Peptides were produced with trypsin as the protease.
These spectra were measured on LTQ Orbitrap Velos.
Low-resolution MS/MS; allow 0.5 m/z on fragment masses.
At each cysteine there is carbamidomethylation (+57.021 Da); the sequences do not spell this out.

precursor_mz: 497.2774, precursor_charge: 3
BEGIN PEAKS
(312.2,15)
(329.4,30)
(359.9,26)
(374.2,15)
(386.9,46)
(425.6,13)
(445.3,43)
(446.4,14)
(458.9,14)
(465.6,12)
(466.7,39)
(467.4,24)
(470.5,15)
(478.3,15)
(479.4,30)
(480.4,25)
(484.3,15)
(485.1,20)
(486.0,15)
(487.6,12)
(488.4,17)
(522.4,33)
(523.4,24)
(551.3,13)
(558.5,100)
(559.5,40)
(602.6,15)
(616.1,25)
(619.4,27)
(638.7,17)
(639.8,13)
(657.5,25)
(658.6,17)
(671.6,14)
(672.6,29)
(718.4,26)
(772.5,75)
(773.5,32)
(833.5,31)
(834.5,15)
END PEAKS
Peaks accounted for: no ion series assigned
Potential peptides: none found
Measured neutral mass: 1488.810 Da